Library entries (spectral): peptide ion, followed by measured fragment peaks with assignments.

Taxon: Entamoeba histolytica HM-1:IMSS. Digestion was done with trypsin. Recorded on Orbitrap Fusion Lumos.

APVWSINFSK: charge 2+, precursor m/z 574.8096
[
120.081	194 <F immonium>
127.087	48
129.102	141 <y1-H2O>
130.065	27
130.086	67 <y1-NH3>
136.076	65
141.102	501 <a2>
147.113	112 <y1>
159.092	153 <W immonium>
166.053	34
169.097	693 <b2>
169.133	488 <internal PV-CO>
173.128	42 <internal SI-CO>
175.119	39
197.129	243 <internal PV>
200.140	31 <internal IN-CO>
201.123	40 <internal SI>
215.139	32
216.134	29 <y2-H2O>
228.134	38 <internal IN>
233.132	36
234.145	120 <y2>
240.171	27 <a3>
244.213	134
250.155	28 <b3-H2O>
258.160	33 <internal VW-CO>
260.197	35
262.119	30 <internal NF>
268.166	138 <b3>
270.193	45
274.119	32 <internal WS>
286.156	35 <internal VW>
297.119	40
300.203	46
312.203	50
315.167	90 <internal SIN>
340.198	50
369.193	26
381.213	117 <y3>
382.212	28
383.208	50 <internal PVW>
426.251	57 <a4>
454.245	36 <b4>
462.236	40 <internal SINF>
470.240	25 <internal PVWS>
478.229	41 <y4-NH3>
495.256	213 <y4>
501.245	36 <internal WSIN>
539.289	139 <y9 2+>
591.337	38
608.341	136 <y5>
631.272	27
648.312	41
669.312	34
677.361	27 <y6-H2O>
687.325	25
695.372	500 <y6>
791.451	57
862.487	60
863.433	52 <y7-H2O>
864.432	58 <y7-NH3>
881.450	1000 <y7>
980.519	335 <y8>
1077.570	26 <y9>
]
Conf.: 99%

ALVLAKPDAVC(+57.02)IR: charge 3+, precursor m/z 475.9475
[
155.118	14
157.133	607 <a2>
159.092	12
173.128	41
175.119	62 <y1>
183.113	15
185.128	282 <b2>
185.165	167 <internal LV-CO>
187.144	13
200.139	250 <internal AK>
201.124	18
213.087	16 <internal PD>
213.160	128 <internal LV>
215.139	84
227.175	12
239.176	19
243.134	35
244.213	65
247.108	10
249.124	11
284.124	15 <internal PDA>
284.197	73 <b3>
288.203	13 <y2>
300.203	34
313.223	19 <internal LAK>
314.183	11
329.193	22
383.191	11 <internal PDAV>
415.713	110 <y7 2+>
431.207	13 <y3-NH3>
435.269	102
448.234	44 <y3>
468.274	11
471.249	23 <y8-NH3 2+>
479.761	125 <y8 2+>
492.783	35
515.279	33 <y9 2+>
547.301	27 <y4>
549.326	26
571.821	84 <y10 2+>
588.290	15
592.841	232
618.339	151 <y5>
621.355	74 <y11 2+>
627.358	20
648.357	49
657.364	109
701.375	10
733.364	65 <y6>
813.395	20 <y7-NH3>
830.417	1000 <y7>
958.514	55 <y8>
967.532	14
1029.549	91 <y9>
]
Conf.: 99%